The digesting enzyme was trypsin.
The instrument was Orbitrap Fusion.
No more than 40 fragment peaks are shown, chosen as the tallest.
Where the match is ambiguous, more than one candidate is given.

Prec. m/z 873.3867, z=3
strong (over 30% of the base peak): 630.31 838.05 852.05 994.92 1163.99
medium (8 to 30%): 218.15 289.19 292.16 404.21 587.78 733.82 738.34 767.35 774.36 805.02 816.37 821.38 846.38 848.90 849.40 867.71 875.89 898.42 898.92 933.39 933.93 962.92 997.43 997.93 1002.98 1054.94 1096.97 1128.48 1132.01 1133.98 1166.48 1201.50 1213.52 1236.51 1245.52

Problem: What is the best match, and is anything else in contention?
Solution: {"KYAFDENGAM(ox)TAEWSRDPEDAAK": "confident, 99%"}

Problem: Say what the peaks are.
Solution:
y2: 218.15
y3: 289.19
b2: 292.16
y4: 404.21
y10^2: 587.78
y6: 630.31
y13^2: 738.34
p-64^3: 852.05
p-17^3: 867.71
y16^2: 875.89
b17^2: 994.92
y18^2: 997.43
y18^2 isotope: 997.93
y19^2: 1054.94
y20^2: 1128.48
y21^2: 1163.99
b22^2: 1236.51
y22^2: 1245.52

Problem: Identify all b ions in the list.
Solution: b2, b17 and b22.

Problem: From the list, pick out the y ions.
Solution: y2, y3, y4, y6, y10, y13, y16, y18, y19, y20, y21 and y22.

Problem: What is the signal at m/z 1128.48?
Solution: m/z 1128.48 is y20^2: the last 20 residues (FDENGAMTAEWSRDPEDAAK), charge 2+.

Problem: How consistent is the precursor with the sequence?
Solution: Expected m/z 873.3870; deviation -0.3 ppm.